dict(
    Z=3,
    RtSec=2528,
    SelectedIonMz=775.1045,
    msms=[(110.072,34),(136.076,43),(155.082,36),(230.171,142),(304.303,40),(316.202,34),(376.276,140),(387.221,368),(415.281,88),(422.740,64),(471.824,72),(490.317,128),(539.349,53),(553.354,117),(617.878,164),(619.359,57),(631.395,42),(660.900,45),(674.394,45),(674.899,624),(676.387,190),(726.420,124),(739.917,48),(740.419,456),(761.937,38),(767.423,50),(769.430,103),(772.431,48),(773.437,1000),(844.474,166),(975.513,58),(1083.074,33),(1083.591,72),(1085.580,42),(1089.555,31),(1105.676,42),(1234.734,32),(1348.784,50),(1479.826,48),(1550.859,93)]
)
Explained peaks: 376.276 y1 +K(+229.16), 490.317 y2 +N, 619.359 y3 +E, 676.387 y4 +G, 773.437 y5 +P, 387.221 y5²⁺, 844.474 y6 +A, 422.740 y6²⁺, 975.513 y7 +M, 1089.555 y8 +N, 415.281 b3²⁺ +(+229.16)-LK(+229.16)E, 471.824 b4²⁺ +I, 553.354 b5²⁺ +Y, 1234.734 b6 +E, 617.878 b6²⁺, 1348.784 b7 +N, 674.899 b7²⁺, 1479.826 b8 +M, 740.419 b8²⁺, 1550.859 b9 +A, 767.423 b9-NH3²⁺, 769.430 parent-NH3³⁺, 155.082 int. PG, 136.076 immonium Y, 230.171 intact tag
Shortlist:
* (+229.16)-LK(+229.16)EIYENMAPGENK(+229.16): 99%
Mods: a TMT 6/10/11-plex tag on the N-terminus, a TMT 6/10/11-plex tag on K2 and a TMT 6/10/11-plex tag on K14
Chemical formula: C95[13C]12H174N21[15N]3O30S
Precursor mass error: +2.4 ppm
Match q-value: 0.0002
From protein: 26S proteasome non-ATPase regulatory subunit 2 (Psmd2, Q4FZT9)
Location: 106-119

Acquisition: Organism(s): Rattus norvegicus. Protease: trypsin. MS/MS on Q Exactive HF, fragmentation by HCD.